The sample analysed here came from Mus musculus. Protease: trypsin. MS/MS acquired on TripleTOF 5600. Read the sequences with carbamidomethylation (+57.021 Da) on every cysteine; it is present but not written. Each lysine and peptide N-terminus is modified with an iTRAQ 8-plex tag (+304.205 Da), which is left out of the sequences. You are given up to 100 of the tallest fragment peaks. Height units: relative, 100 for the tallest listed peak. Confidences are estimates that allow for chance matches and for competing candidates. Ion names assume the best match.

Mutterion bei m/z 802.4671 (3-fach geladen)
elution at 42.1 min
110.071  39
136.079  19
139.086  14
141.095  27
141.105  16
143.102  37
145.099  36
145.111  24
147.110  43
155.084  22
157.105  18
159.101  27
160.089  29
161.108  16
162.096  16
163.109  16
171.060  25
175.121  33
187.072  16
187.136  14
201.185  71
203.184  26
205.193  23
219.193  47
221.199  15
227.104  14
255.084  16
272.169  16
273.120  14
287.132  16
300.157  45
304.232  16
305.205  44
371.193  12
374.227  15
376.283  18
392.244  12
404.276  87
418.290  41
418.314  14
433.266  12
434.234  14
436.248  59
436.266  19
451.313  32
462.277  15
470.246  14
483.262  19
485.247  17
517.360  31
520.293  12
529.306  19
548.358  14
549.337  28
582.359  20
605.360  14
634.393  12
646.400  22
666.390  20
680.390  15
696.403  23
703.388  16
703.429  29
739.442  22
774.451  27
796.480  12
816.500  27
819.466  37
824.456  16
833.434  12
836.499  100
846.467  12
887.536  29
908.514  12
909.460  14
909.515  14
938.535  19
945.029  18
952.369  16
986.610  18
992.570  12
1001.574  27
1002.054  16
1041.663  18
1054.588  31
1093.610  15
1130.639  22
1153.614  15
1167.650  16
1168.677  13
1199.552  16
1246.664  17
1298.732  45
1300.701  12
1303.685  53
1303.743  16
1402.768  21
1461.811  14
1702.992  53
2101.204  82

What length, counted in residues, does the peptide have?
Residues: 21.

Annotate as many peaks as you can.
175.121 (y_1 +R), 739.442 (y_7), 836.499 (y_8 +P), 1702.992 (y_17), 909.515 (y_18++ +D), 945.029 (y_19++ +A), 1001.574 (y_20++ +L), 404.276 (b_1 +V), 517.360 (b_2 +L), 703.429 (b_4 +AD), 774.451 (b_5 +A), 887.536 (b_6 +L), 986.610 (b_7 +V), 819.466 (y_8-NH3), 1246.664 (y_12-NH3), 1303.685 (y_13-NH3), 1402.768 (y_14-NH3), 992.570 (y_20-H2O++), 2101.204 (b_19-NH3), 376.283 (a_1), 796.480 (prec-H2O+++), 371.193 (internal LADA)

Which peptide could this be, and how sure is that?
VLADALVVGPSSRPPPGLSLR
Reliability: 99%
Other contenders: none found

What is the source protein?
Prostaglandin F2 receptor negative regulator (Ptgfrn, Q9WV91), residues 140 to 160.

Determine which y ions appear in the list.
y1, y7, y8, y17, y18, y19 and y20.

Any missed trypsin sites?
None present.